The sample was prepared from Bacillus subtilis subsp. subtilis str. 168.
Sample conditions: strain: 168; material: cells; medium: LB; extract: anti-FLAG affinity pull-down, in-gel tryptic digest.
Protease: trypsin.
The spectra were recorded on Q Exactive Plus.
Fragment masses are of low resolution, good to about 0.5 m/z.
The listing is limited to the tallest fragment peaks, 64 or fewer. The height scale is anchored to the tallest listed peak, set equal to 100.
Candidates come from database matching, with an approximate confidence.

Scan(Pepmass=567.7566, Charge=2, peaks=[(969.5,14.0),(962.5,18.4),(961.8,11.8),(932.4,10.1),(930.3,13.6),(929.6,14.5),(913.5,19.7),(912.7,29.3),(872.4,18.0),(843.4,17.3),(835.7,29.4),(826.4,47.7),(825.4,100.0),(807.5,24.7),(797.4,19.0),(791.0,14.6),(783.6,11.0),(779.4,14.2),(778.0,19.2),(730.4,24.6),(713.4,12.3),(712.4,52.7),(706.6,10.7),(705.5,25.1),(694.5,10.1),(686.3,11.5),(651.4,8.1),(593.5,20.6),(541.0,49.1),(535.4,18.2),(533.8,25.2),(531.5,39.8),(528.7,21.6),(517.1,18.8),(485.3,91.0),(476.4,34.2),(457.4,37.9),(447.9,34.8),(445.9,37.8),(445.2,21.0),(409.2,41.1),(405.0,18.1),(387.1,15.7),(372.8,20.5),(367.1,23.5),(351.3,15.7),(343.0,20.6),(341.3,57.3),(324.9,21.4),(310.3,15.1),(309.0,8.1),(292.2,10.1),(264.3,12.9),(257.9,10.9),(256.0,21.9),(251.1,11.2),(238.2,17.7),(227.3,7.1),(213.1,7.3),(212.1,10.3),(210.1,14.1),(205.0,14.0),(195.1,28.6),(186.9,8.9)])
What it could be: {"EDGKYHLSGE": "99%"}
PTMs: none; Precursor error: -0.2 ppm; Intensity explained: 26%; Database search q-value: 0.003; Measured neutral mass: 1133.499 Da; Termini: one end was not made by the enzyme; Stretches of unproven order: E1-D2, G3-H6, G9-E10
Fragment annotation:
- 205.0: y2
- 227.3: b2-18
- 292.2: y3
- 405.0: y4
- 445.9: y8^2
- 712.4: b6-18
- 713.4: b6-18 iso1
- 730.4: b6
- 825.4: b7-18
- 826.4: b7-18 iso1
- 843.4: b7
- 872.4: y8-18
- 930.3: b8
- 969.5: b9-18